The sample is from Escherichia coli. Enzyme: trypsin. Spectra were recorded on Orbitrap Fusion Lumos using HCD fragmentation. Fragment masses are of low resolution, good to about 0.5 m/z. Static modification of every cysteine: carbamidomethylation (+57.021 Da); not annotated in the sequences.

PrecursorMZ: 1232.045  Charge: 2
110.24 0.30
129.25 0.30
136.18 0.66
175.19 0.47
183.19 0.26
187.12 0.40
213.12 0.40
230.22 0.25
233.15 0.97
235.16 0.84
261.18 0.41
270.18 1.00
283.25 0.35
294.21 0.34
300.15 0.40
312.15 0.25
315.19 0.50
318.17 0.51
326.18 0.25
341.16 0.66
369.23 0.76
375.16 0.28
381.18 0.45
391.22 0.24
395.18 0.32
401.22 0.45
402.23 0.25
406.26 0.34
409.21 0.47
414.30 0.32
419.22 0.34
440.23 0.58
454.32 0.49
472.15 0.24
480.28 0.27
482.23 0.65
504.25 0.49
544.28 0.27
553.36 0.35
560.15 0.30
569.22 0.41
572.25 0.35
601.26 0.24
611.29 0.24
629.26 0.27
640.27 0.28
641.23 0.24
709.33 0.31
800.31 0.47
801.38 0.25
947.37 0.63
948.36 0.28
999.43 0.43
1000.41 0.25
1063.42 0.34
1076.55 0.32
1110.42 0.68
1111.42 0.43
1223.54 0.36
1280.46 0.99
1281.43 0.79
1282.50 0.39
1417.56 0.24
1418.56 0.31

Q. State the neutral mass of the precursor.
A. Neutral mass = 2 × (m/z − 1.00728) = 2462.075 Da.

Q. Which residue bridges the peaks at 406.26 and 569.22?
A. The gap equals 162.96 and corresponds to tyrosine (Y), which has a residue mass of 163.06.

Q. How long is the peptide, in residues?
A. Residues: 22.

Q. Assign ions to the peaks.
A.
175.19 → y1 +R
406.26 → y3 +CA
569.22 → y4 +Y
640.27 → y5 +A
800.31 → y6 +C
947.37 → y7 +F
1110.42 → y8 +Y
1280.46 → y10 +GL
1417.56 → y11 +H
709.33 → y11++
1076.55 → y19++
312.15 → b3 +(pyro)-QSL
409.21 → b4 +P
572.25 → b5 +Y
629.26 → b6 +G
801.38 → b8 +TA
294.21 → b3-H2O
391.22 → b4-H2O
611.29 → b6-H2O
381.18 → a4
544.28 → a5
601.26 → a6
110.24 → Imm-H
136.18 → Imm-Y
948.36 → y7 13C
1111.42 → y8 13C
1281.43 → y10 13C

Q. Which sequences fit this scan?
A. (pyro)-QSLPYGTASGTHGLYFCAYCAR
Match confidence: secure, 99%